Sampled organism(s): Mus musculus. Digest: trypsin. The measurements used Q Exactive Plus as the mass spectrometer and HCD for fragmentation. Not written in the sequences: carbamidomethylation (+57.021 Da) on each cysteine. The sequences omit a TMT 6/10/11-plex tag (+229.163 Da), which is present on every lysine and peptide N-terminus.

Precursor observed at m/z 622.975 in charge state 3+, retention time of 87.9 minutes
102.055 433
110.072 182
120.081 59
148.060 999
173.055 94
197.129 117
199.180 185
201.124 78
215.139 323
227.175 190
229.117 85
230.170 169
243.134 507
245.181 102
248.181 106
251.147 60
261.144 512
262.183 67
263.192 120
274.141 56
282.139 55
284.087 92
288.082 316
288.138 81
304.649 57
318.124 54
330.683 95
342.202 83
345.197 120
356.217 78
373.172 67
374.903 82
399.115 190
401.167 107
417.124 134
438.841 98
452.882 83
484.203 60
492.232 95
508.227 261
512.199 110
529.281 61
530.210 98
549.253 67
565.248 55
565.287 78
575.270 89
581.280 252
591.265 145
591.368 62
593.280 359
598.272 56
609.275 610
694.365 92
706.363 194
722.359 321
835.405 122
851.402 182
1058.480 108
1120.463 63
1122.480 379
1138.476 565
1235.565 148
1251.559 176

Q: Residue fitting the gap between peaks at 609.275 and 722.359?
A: Gap 113.084: leucine or isoleucine (L/I), residue mass 113.084.

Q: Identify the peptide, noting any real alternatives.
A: DM[+31.9898]TLEGDDLILEIE
ID confidence: 0.90

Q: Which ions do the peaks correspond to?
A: y1 = 148.060, y2 = 261.144, b1 = 345.197, b2 = 508.227, b3 = 609.275, b4 = 722.359, b5 = 851.402, b8 = 1138.476, b9 = 1251.559, y2-H2O = 243.134, b3-H2O = 591.265, b8-H2O = 1120.463, a3 = 581.280, a4 = 694.365, internal GD = 173.055, internal TL-H2O = 197.129, internal LI-CO = 199.180, internal DL-CO = 201.124, internal TL = 215.139, internal LI = 227.175, internal DL = 229.117, internal GDD = 288.082, internal DLI = 342.202, internal ILE = 356.217, internal GDDL = 401.167, internal EGDD = 417.124, imm. E = 102.055, tag ion = 230.170

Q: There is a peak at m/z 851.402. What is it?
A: The identity of the m/z 851.402 peak is b5: the first 5 residues (DMTLE), charge 1+.

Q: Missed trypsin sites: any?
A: None.

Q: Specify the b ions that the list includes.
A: b1, b2, b3, b4, b5, b8 and b9.